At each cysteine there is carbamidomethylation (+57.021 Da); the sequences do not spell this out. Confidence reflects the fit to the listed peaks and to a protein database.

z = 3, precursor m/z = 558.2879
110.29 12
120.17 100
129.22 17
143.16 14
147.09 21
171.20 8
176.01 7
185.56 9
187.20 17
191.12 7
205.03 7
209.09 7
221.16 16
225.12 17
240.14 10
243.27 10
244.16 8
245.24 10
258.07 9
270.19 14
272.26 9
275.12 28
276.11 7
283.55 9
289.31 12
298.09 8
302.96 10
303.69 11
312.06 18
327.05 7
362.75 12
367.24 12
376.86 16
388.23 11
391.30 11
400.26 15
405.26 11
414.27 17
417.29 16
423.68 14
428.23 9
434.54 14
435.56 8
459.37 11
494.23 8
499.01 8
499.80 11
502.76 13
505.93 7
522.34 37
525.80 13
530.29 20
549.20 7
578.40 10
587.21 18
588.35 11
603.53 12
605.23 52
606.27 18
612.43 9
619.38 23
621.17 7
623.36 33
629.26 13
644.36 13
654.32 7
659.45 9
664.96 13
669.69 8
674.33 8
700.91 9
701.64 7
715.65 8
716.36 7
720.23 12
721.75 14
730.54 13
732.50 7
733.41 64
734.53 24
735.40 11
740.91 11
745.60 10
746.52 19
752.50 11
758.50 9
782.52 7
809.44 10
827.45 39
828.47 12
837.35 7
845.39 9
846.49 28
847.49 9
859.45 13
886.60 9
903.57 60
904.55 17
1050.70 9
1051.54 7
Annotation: imm. F at 120.17, y(1) at 147.09, b(2) at 225.12, y(3) at 275.12, y(4) at 388.23, b(8)++ at 414.27, y(8)++ at 423.68, y(5) at 459.37, b(5) at 522.34, y(10)++ at 525.80, y(6) at 619.38, b(6) at 623.36, y(7) at 733.41, y(7) M+1 at 734.53, b(8)-H2O at 809.44, b(8) at 827.45, b(8) M+1 at 828.47, y(8) at 846.49, y(8) M+1 at 847.49, y(9) at 903.57, y(9) M+1 at 904.55
Sequences that fit:
1. HSSPLTFGLNCALGAK, secure, 99%
Calculated mass: 1671.8403 Da; Precursor mass error: +1.0 ppm; Backbone bonds with an ion: 11 of 15

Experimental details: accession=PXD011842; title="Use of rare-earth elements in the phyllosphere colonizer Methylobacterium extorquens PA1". The biological material was derived from Methylorubrum extorquens PA1. The sample: strain: PA1; material: bacterial cells. Protease: trypsin. Instrument = Orbitrap Fusion; fragmentation = HCD. The fragment scans are low resolution (about ±0.5 m/z).